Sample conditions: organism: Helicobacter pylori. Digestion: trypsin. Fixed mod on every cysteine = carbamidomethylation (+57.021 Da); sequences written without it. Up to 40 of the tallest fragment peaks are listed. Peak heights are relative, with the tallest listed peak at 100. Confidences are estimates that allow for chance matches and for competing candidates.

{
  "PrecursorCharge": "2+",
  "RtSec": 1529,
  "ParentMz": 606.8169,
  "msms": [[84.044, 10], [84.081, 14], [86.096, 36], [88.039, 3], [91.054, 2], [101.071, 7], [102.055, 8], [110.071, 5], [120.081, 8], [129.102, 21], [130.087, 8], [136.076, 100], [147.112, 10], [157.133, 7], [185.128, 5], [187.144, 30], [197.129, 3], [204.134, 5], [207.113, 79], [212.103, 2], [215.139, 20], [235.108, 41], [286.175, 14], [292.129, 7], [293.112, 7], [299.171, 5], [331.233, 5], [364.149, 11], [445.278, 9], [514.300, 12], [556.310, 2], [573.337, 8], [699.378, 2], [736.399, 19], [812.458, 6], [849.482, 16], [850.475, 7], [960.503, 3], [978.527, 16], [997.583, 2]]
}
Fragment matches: 84.044 (Imm-E-H2O), 84.081 (Imm-K-NH3), 86.096 (Imm-L/I), 101.071 (Imm-Q), 102.055 (Imm-E), 129.102 (y1-H2O), 130.087 (y1-NH3), 136.076 (Imm-Y), 147.112 (y1), 157.133 (AL-CO internal), 185.128 (AL internal), 207.113 (a2), 235.108 (b2), 292.129 (YQ internal), 293.112 (YE internal), 299.171 (NAL internal), 331.233 (y3), 364.149 (b3), 445.278 (y4), 556.310 (y5-NH3), 573.337 (y5), 736.399 (y6), 849.482 (y7), 960.503 (y8-H2O), 978.527 (y8)
Candidates:
1. AYELYQNALK: 99%
Modified residues: none; Molecular formula: C56H85N13O17; Mass error: +0.5 ppm; Intensity explained: 79%; Bond coverage: 7 of 9
Looks chimeric with: TIAILGQPNVGK, 2+, precursor 605.86. Ions: 204.134 (y2), 215.139 (b2), 286.175 (b3), 514.300 (y5), 699.378 (y7), 812.458 (y8)